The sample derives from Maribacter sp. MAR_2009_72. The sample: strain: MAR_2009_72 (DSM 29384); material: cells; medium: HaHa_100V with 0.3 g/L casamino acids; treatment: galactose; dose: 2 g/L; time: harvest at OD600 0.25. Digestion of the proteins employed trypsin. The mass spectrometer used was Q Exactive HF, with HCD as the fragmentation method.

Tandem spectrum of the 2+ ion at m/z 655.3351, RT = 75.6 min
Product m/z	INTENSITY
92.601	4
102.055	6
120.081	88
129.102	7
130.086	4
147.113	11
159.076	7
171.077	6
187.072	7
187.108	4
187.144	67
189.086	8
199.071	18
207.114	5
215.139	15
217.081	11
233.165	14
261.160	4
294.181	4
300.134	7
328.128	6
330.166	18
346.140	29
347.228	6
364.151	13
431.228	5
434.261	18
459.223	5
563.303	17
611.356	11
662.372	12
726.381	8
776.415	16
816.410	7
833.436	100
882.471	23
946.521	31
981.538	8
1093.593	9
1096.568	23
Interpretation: ESFLGNVESSLK [near certain, 99%]
Calculated monoisotopic mass: 1308.6561 Da
Precursor error: -0.4 ppm
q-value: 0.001
Neutral mass: 1308.656 Da
Specificity: one end was not made by the enzyme
Order not fixed by the main ion series: E1-S2, S10-L11
Annotation: 147.11: y1, 347.23: y3, 434.26: y4, 563.30: y5, 662.37: y6, 776.42: y7, 833.44: y8, 946.52: y9, 1093.59: y10, 217.08: b2, 364.15: b3, 129.10: y1-H2O, 130.09: y1-NH3, 816.41: y8-NH3, 199.07: b2-H2O, 346.14: b3-H2O, 459.22: b4-H2O, 102.06: a1, 189.09: a2, 233.17: int FL-CO, 261.16: int FL, 120.08: Imm-F